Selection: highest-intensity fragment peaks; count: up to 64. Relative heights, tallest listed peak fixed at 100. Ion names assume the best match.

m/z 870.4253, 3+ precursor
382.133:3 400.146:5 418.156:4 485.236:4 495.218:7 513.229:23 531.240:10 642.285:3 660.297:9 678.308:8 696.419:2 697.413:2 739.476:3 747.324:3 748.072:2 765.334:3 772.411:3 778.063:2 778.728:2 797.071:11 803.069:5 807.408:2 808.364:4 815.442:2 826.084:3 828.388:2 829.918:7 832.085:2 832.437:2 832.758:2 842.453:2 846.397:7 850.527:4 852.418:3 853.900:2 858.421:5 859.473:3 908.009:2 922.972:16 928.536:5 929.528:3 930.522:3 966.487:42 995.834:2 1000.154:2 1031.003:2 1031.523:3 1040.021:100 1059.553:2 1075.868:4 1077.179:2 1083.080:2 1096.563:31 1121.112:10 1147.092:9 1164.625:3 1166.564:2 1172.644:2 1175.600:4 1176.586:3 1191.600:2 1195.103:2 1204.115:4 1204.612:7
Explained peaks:
400.146: b5-H2O
418.156: b5
513.229: b6-H2O
531.240: b6
660.297: b7-H2O
678.308: b7
696.419: y6
747.324: b8-H2O
765.334: b8
772.411: y13^2
829.918: y14^2
832.085: y23^3
842.453: y7-NH3
846.397: b9-H2O
859.473: y7
922.972: y16^2
930.522: y8
966.487: y17^2
1031.003: y18-H2O^2
1031.523: y18-NH3^2
1040.021: y18^2
1059.553: y9
1096.563: y19^2
1147.092: y20^2
1172.644: y10
1175.600: y21^2
1195.103: y22-H2O^2
1204.115: y22^2
1204.612: y22^2 iso1
Peptide candidates:
1) DSGGTIFSVSDEEILEAYHLLASR, probability 0.99
Calculated mass: 2608.2657 Da
Precursor mass error: -4.4 ppm
Explained intensity: 73%
Bonds covered: 15 of 23
Precursor neutral mass: 2608.254 Da
Order not fixed by the main ion series: V9-S10, E12-I14, H19-R24

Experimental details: Enzyme: trypsin. Fragment spectra were generated by CID and measured on LTQ Orbitrap Velos.